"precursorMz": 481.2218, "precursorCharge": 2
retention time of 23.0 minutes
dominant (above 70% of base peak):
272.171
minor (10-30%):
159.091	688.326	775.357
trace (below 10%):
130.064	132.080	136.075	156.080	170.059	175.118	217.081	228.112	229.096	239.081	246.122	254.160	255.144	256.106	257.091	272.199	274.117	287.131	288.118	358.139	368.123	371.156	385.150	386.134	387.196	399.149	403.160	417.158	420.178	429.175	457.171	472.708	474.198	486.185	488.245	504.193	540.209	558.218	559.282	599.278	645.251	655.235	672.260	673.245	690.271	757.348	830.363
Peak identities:
m/z 159.091: immonium W
m/z 175.118: y1
m/z 217.081: internal SE
m/z 246.122: a2
m/z 254.160: y2-H2O
m/z 255.144: y2-NH3
m/z 256.106: b2-H2O
m/z 272.171: y2
m/z 274.117: b2
m/z 288.118: internal SEA
m/z 385.150: b3-H2O
m/z 387.196: y3
m/z 403.160: b3
m/z 417.158: internal EATD
m/z 472.708: prec-NH3^2
m/z 474.198: b4
m/z 488.245: y4
m/z 559.282: y5
m/z 672.260: b6-H2O
m/z 688.326: y6
m/z 690.271: b6
m/z 757.348: y7-H2O
m/z 775.357: y7
Sequence: WSEATDPR (99%)
PTMs: none
Matched intensity: 75%
Bond coverage: 7 of 7
Stretches of unproven order: none

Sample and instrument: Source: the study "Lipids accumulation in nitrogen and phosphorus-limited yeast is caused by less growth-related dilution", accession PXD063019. Species in the dataset: Yarrowia lipolytica and Rhodotorula toruloides. The sample: strain: IFO0880; material: cells; method: label-free data-dependent acquisition, Orbitrap Fusion Lumos. The protein sample was treated with trypsin for digestion. Fragmented using HCD.